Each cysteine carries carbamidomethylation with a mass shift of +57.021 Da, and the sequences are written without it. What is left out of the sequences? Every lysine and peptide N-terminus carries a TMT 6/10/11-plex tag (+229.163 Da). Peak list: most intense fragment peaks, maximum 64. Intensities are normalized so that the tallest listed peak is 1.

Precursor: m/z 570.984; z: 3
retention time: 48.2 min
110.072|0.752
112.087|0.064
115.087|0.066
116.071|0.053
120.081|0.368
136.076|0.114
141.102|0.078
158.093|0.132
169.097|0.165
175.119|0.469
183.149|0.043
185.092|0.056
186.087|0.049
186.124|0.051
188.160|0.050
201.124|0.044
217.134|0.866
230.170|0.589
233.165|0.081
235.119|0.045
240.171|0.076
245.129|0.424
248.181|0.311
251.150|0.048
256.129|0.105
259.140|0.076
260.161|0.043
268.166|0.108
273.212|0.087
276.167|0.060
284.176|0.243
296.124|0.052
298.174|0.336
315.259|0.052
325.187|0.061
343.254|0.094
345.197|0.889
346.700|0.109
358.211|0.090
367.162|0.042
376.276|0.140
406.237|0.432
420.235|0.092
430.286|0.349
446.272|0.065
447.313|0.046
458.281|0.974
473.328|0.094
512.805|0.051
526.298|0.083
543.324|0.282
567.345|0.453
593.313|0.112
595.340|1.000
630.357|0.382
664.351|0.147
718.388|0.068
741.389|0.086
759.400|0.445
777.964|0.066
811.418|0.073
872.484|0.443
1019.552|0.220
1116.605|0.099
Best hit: DLHPFIESPAVTR (confidence 0.99)
PTMs: only the fixed ones; Molecular formula: C75[13C]4H124N19[15N]O22; Theoretical neutral mass: 1709.9304 Da; Bond coverage: 11 of 12; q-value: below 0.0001; Source protein: Uncharacterized AAA domain-containing protein ycf46 (Synpcc7942_0417, Q31R70); Residues: 88-100; Taxon: Synechococcus elongatus; Measured neutral mass: 1709.930 Da
Interpreted peaks: 175.119 = y(1), 276.167 = y(2), 446.272 = y(4), 543.324 = y(5), 630.357 = y(6), 759.400 = y(7), 872.484 = y(8), 1019.552 = y(9), 1116.605 = y(10), 345.197 = b(1), 458.281 = b(2), 595.340 = b(3), 298.174 = b(3)^2, 346.700 = b(4)^2, 420.235 = b(5)^2, 718.388 = b(11)^2, 158.093 = y(1)-NH3, 259.140 = y(2)-NH3, 358.211 = y(3)-NH3, 526.298 = y(5)-NH3, 741.389 = y(7)-H2O, 430.286 = a(2), 567.345 = a(3), 141.102 = internal-PA-CO, 169.097 = internal-PA, 185.092 = internal-SP, 201.124 = internal-VT, 217.134 = internal-PF-CO, 235.119 = internal-HP, 245.129 = internal-PF, 251.150 = internal-LH, 256.129 = internal-SPA, 268.166 = internal-PAV, 110.072 = imm. H, 112.087 = imm. R-NH3, 120.081 = imm. F, 230.170 = cleaved tag

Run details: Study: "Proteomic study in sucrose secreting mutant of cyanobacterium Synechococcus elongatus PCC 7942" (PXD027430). organism=Synechococcus elongatus PCC 7942 = FACHB-805. Conditions of this sample: strain: PCC 7942. Enzymatic digestion was performed using trypsin. Data were collected on Q Exactive HF.